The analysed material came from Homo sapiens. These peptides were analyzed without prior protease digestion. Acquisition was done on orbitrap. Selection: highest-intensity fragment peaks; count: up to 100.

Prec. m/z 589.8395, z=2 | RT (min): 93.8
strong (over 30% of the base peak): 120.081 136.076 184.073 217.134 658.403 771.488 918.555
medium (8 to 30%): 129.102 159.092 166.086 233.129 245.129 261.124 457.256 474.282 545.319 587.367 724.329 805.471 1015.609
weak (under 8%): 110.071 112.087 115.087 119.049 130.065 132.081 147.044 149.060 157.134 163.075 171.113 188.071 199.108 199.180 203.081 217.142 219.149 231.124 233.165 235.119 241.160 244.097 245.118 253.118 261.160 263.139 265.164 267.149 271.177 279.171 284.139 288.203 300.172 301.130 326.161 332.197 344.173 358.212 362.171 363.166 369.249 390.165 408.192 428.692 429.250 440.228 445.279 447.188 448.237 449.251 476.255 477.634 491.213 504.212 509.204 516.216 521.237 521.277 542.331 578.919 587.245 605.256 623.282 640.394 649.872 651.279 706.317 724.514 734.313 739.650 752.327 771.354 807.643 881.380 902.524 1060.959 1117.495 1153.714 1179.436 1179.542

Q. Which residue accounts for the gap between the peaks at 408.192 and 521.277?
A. Delta = 113.085; match: leucine or isoleucine (L/I) (residue mass 113.084).

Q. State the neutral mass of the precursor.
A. 1177.664 Da, the result of (m/z minus 1.00728) times 2.

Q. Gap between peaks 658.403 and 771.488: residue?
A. The step is 113.085; leucine or isoleucine (L/I) has residue mass 113.084 and matches it.

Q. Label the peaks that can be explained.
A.
y2 +RL: 288.203
y3 +W: 474.282
y4 +I: 587.367
y5 +A: 658.403
y6 +L: 771.488
y7 +F: 918.555
y8 +P: 1015.609
b2 +YP: 261.124
b3 +F: 408.192
b4 +L: 521.277
y2-NH3: 271.177
y3-NH3: 457.256
a2: 233.129
internal PF-CO: 217.134
internal FL-CO: 233.165
internal PF: 245.129
internal FL: 261.160
internal IW: 300.172
internal FLA: 332.197
internal PFL: 358.212
internal PFLA: 429.250
internal FLAI: 445.279
internal PFLAI: 542.331
imm R-NH3: 112.087
imm F: 120.081
imm Y: 136.076
imm W: 159.092

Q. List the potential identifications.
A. YPFLAIWRL 0.99
Further peaks fit a co-eluting peptide: TPYEGGFFLF (2+, m/z 589.28): y1 166.086, b2 199.108, y2 279.171, b3 362.171, b4 491.213, b6 605.256, b7 752.327